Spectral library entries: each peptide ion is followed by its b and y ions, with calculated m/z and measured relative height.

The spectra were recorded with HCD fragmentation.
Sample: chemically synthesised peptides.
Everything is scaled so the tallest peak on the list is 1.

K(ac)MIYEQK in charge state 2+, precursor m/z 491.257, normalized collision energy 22
147.113,0.210 <y1>
275.171,0.180 <y2>
302.153,0.510 <b2>
404.214,0.090 <y3>
406.205,0.040 <y6++>
415.237,0.250 <b3>
567.277,0.450 <y4>
578.301,0.080 <b4>
680.361,1.000 <y5>
707.343,0.160 <b5>
811.402,0.200 <y6>
835.402,0.040 <b6>

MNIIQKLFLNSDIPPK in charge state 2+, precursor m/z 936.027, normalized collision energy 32
147.113,0.200 <y1>
244.166,0.260 <y2>
246.091,0.350 <b2>
341.218,1.000 <y3>
359.175,0.290 <b3>
454.302,0.100 <y4>
472.259,0.060 <b4>
600.317,0.060 <b5>
770.404,0.090 <y7>
841.496,0.100 <b7>
988.565,0.050 <b8>
1030.557,0.060 <y9>
1101.649,0.050 <b9>
1143.641,0.150 <y10>
1271.736,0.090 <y11>
1417.751,0.080 <b12>
1530.835,0.070 <b13>

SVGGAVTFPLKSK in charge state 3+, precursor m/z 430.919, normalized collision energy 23
187.108,0.280 <b2>
234.145,0.030 <y2>
244.129,0.010 <b3>
286.692,0.050 <y5++>
360.226,0.010 <y6++>
362.240,0.010 <y3>
410.750,0.020 <y7++>
460.284,0.050 <y8++>
495.803,0.030 <y9++>
524.313,0.040 <y10++>
552.824,1.000 <y11++>
572.377,0.130 <y5>
602.358,0.020 <y12++>
719.445,0.050 <y6>
820.493,0.100 <y7>

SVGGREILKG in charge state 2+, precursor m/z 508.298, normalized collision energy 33
187.108,0.300 <b2>
204.134,0.370 <y2>
244.129,0.020 <b3>
317.218,0.060 <y3>
350.193,0.010 <b7++>
415.248,0.070 <y8++>
457.252,0.030 <b5>
464.782,0.060 <y9++>
586.294,0.130 <b6>
699.378,0.430 <b7>
772.468,0.040 <y7>
812.462,1.000 <b8>
829.489,0.810 <y8>
928.557,0.020 <y9>

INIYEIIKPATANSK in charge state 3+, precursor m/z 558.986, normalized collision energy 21
228.134,0.330 <b2>
341.218,0.070 <b3>
344.685,0.060 <y7++>
408.732,0.050 <y8++>
465.274,0.030 <y9++>
494.297,0.020 <b8++>
521.816,0.070 <y10++>
586.338,0.230 <y11++>
633.324,0.010 <b5>
667.869,0.570 <y12++>
688.362,0.130 <y7>
724.411,1.000 <y13++>
746.408,0.030 <b6>
781.433,0.640 <y14++>
859.492,0.020 <b7>

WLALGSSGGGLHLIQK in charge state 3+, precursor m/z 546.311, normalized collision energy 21
300.171,0.210 <b2>
371.208,0.090 <b3>
484.292,0.030 <b4>
505.293,0.010 <y10++>
541.313,0.020 <b5>
548.809,0.030 <y11++>
577.320,0.240 <y12++>
633.862,0.230 <y13++>
669.380,1.000 <y14++>
725.922,0.120 <y15++>

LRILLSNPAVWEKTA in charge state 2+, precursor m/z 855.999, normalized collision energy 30
191.103,0.070 <y2>
270.192,0.040 <b2>
319.198,0.430 <y3>
383.277,0.020 <b3>
405.763,0.030 <b7++>
448.240,0.180 <y4>
454.290,0.120 <b8++>
489.808,0.230 <b9++>
496.361,0.050 <b4>
539.343,0.140 <b10++>
609.445,0.110 <b5>
632.382,0.110 <b11++>
634.320,0.260 <y5>
696.477,0.060 <b6>
696.904,0.080 <b12++>
733.388,0.050 <y6>
760.951,0.060 <b13++>
810.520,0.440 <b7>
811.475,0.700 <b14++>
901.478,0.090 <y8>
907.572,0.020 <b8>
978.609,0.320 <b9>
1077.678,1.000 <b10>
1102.553,0.020 <y10>
1263.757,0.350 <b11>
1392.800,0.510 <b12>
1520.895,0.050 <b13>

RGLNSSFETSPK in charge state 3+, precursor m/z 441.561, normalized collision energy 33
147.113,0.240 <y1>
214.130,0.100 <b2>
221.132,0.030 <b4++>
244.166,0.850 <y2>
264.648,0.020 <b5++>
281.148,0.050 <y5++>
327.214,0.360 <b3>
331.198,0.250 <y3>
354.682,0.040 <y6++>
432.245,0.410 <y4>
441.257,1.000 <b4>
528.289,0.360 <b5>
561.288,0.530 <y5>
615.321,0.310 <b6>
708.356,0.540 <y6>
762.389,0.060 <b7>
795.388,0.080 <y7>
882.420,0.020 <y8>
891.432,0.010 <b8>

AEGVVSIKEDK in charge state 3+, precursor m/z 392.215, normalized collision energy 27
147.113,0.130 <y1>
201.087,0.430 <b2>
258.108,0.040 <b3>
262.140,0.240 <y2>
316.684,0.020 <y5++>
360.200,0.260 <y6++>
391.182,0.150 <y3>
409.735,0.700 <y7++>
459.269,0.100 <y8++>
487.779,0.730 <y9++>
519.277,0.300 <y4>
552.301,0.120 <y10++>
632.361,0.220 <y5>
719.393,1.000 <y6>
818.462,0.620 <y7>

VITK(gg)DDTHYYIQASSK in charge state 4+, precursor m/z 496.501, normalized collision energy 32
147.113,0.430 <y1>
161.092,0.010 <y3++>
213.160,0.550 <b2>
234.145,0.460 <y2>
260.640,0.030 <y5++>
314.207,0.060 <b3>
321.177,0.600 <y3>
392.214,1.000 <y4>
512.757,0.120 <b8++>
520.273,0.430 <y5>
531.263,0.030 <b12+++>
548.775,0.120 <y9++>
557.265,0.040 <y13+++>
590.948,0.220 <y14+++>
594.288,0.180 <b9++>
599.299,0.210 <y10++>
633.357,0.210 <y6>
656.812,0.060 <y11++>
675.820,0.130 <b10++>
714.326,0.350 <y12++>
732.362,0.040 <b11++>
786.399,0.030 <b6>
796.420,0.280 <y7>
835.394,0.140 <y13++>
885.918,0.120 <y14++>
887.447,0.020 <b7>
942.460,0.050 <y15++>
959.483,0.260 <y8>
1024.506,0.060 <b8>
1187.569,0.050 <b9>
1350.632,0.020 <b10>

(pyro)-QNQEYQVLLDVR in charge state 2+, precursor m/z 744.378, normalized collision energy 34
175.119,0.200 <y1>
226.082,0.170 <b2>
274.187,1.000 <y2>
354.141,0.600 <b3>
389.214,0.300 <y3>
483.183,0.610 <b4>
502.298,0.240 <y4>
615.382,0.520 <y5>
646.247,0.170 <b5>
714.451,0.390 <y6>
774.305,0.040 <b6>
842.509,0.420 <y7>
873.374,0.090 <b7>
1005.573,0.350 <y8>
1134.615,0.110 <y9>

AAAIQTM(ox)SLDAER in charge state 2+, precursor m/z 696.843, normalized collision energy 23
143.081,0.170 <b2>
175.119,0.130 <y1>
214.119,1.000 <b3>
304.162,0.100 <y2>
327.203,0.600 <b4>
375.199,0.180 <y3>
455.261,0.180 <b5>
469.716,0.020 <y8++>
490.226,0.210 <y4>
533.745,0.260 <y9++>
556.309,0.060 <b6>
590.287,0.370 <y10++>
603.310,0.070 <y5>
625.806,0.180 <y11++>
661.324,0.030 <y12++>
690.342,0.180 <y6>
703.344,0.030 <b7>
790.376,0.010 <b8>
837.377,0.140 <y7>
903.460,0.010 <b9>
938.425,0.420 <y8>
1018.487,0.020 <b10>
1066.483,0.470 <y9>
1179.567,0.060 <y10>
1250.604,0.020 <y11>

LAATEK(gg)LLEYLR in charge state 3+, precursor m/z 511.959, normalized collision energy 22
175.119,0.050 <y1>
185.128,0.280 <b2>
256.166,0.040 <b3>
288.203,0.040 <y2>
347.200,0.110 <y5++>
364.701,0.020 <b6++>
421.243,0.050 <b7++>
451.266,0.200 <y3>
477.785,0.090 <b8++>
486.256,0.060 <b5>
524.811,0.050 <y7++>
542.306,0.050 <b9++>
580.309,0.510 <y4>
589.332,0.060 <y8++>
639.856,0.210 <y9++>
675.375,1.000 <y10++>
693.393,0.220 <y5>
710.893,0.420 <y11++>
806.477,0.090 <y6>
841.478,0.150 <b7>
954.562,0.030 <b8>